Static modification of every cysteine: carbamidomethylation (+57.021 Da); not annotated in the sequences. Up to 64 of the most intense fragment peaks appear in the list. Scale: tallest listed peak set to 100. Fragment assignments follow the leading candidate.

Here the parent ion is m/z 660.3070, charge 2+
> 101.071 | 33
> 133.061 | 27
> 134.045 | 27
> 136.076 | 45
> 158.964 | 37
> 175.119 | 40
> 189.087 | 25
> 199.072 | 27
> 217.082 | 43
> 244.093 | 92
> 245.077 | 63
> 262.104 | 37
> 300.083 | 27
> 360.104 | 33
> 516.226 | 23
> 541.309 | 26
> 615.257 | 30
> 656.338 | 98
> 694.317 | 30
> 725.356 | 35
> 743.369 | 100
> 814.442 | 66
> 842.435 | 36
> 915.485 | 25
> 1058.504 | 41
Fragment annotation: 134.045 [y1 +D], 262.104 [y2 +Q], 541.309 [b5], 656.338 [b6 +D], 743.369 [b7 +S], 842.435 [b8 +V], 1058.504 [b10 +TD], 244.093 [y2-H2O], 245.077 [y2-NH3], 360.104 [y3-NH3], 725.356 [b7-H2O], 814.442 [a8], 189.087 [internal-TD-CO], 199.072 [internal-TD-H2O], 217.082 [internal-TD], 101.071 [immonium Q]
Leading candidate: RDGVLDSVTDQD
Match probability: 99%
Lower-ranked matches: none found
Calculated mass: 1318.6001 Da
Cleavage: one end was not made by the enzyme

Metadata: The sample was taken from Rattus norvegicus. The sample: method: nanoLC-MS/MS, data-dependent acquisition, label-free. The peptides result from digestion with trypsin.